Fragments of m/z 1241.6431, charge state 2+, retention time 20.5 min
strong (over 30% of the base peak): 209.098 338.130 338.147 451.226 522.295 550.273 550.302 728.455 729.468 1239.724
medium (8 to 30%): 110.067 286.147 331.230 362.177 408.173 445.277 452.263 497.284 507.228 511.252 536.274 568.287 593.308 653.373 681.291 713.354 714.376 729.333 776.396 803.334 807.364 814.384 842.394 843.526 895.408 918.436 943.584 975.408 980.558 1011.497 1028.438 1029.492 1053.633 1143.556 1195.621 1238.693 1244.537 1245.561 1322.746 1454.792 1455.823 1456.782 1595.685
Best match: AHELVYEWDTPAQVDGILNALK (leaning) / AHELVYEWDTPAKVDGILNALK (doubtful)
Fragment matches for the leading candidate: 451.226 -> b_4, 338.147 -> b_3, 209.098 -> b_2, 550.302 -> b_5, 522.295 -> a_5, 728.455 -> y_7, 331.230 -> y_3, 713.354 -> b_6, 445.277 -> y_4, 1238.693 -> y_12, 1244.537 -> b_10, 1454.792 -> y_14, 842.394 -> b_7, 1322.746 -> y_13-NH3

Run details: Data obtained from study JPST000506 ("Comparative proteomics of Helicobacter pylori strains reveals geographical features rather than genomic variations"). Recorded for this sample: organism: Helicobacter pylori. The digestion used trypsin.